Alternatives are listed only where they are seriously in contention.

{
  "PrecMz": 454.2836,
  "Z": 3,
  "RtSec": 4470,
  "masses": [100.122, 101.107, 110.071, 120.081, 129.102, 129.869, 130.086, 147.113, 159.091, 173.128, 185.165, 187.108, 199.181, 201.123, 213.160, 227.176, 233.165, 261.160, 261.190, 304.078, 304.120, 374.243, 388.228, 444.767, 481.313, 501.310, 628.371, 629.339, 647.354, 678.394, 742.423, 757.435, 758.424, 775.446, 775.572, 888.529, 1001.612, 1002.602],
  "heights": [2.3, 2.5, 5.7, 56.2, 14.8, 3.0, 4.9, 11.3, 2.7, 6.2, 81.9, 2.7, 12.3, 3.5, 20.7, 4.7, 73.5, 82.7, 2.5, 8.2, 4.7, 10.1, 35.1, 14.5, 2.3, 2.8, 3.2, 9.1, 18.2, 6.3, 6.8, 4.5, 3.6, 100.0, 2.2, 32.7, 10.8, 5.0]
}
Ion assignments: {"y1 +K": 147.113, "y5": 678.394, "y6 +P": 775.446, "y6++": 388.228, "y7 +L": 888.529, "y7++": 444.767, "y8 +L": 1001.612, "y8++": 501.310, "b2 +VL": 213.160, "y1-H2O": 129.102, "y1-NH3": 130.086, "y6-H2O": 757.435, "y6-NH3": 758.424, "a2": 185.165, "LL-CO internal": 199.181, "LL internal": 227.176, "LF-CO internal": 233.165, "LF internal": 261.160, "LFL internal": 374.243, "PFRLD internal": 629.339, "K immonium": 101.107, "F immonium": 120.081}
Possible identities:
* VLFLLPFRLDK (99%)
Modified residues: none
Calculated monoisotopic mass: 1359.8278 Da
Precursor mass error: +0.8 ppm
Matched intensity: 88%
Backbone bonds with an ion: 6 of 10
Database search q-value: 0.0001

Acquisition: Organism(s): Maribacter sp. MAR_2009_72. Conditions of this sample: strain: MAR_2009_72 (DSM 29384); material: cells; medium: HaHa_100V with 0.3 g/L casamino acids; treatment: galactose; dose: 2 g/L; time: harvest at OD600 0.25. Proteins were subjected to digestion with trypsin. Mass spectrometer: Q Exactive HF. Fragmentation method: HCD.